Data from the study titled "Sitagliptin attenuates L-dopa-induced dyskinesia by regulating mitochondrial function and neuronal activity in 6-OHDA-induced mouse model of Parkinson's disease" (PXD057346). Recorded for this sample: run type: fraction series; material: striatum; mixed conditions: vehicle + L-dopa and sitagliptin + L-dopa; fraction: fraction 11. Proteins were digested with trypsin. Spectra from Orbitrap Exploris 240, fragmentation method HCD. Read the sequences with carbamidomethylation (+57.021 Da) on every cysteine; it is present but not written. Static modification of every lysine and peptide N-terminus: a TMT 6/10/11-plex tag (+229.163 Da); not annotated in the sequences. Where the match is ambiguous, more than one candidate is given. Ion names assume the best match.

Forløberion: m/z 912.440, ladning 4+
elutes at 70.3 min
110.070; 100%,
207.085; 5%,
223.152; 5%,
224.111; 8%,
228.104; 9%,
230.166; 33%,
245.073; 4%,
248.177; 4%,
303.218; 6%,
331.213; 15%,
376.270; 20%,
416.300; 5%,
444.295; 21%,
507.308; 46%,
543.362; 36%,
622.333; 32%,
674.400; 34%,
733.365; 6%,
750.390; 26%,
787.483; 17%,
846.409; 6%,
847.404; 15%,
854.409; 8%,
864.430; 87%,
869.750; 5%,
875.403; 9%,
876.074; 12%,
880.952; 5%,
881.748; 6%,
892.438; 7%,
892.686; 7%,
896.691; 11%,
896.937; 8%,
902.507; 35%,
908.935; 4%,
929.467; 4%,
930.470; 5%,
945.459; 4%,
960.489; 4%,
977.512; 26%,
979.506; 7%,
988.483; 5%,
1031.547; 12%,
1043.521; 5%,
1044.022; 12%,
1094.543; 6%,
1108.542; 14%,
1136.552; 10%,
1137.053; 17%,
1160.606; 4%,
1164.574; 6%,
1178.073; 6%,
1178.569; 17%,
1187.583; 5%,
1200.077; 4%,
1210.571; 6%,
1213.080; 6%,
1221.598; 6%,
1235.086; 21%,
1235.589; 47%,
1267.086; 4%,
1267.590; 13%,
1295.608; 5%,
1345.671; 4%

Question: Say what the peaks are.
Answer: imm H at 110.070 | cleaved tag at 230.166 | internal-DE at 245.073 | a1+ at 303.218 | b1+ at 331.213 | y1+ at 376.270 | a2+ at 416.300 | b2+ at 444.295 | y2+ at 507.308 | b3+ at 543.362 | y3+ at 622.333 | b4+ at 674.400 | y4-NH3+ at 733.365 | y4+ at 750.390 | b5+ at 787.483 | y5-NH3+ at 847.404 | y5+ at 864.430 | b6+ at 902.507 | b14++ at 929.467 | y6-NH3+ at 960.489 | y6+ at 977.512 | b7+ at 1031.547 | b16++ at 1043.521 | b18++ at 1136.552 | b18++ isotope at 1137.053 | b20++ at 1267.086 | b10+ at 1345.671

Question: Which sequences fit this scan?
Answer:
1) TLVMLDEQGEQLDRVEEGM(ox)NHINQDMK [very strong]

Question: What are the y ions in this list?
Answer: y1, y2, y3, y4, y5 and y6.

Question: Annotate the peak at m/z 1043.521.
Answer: Identity of m/z 1043.521: b16++ - the first 16 residues (TLVMLDEQGEQLDRVE), charge 2+.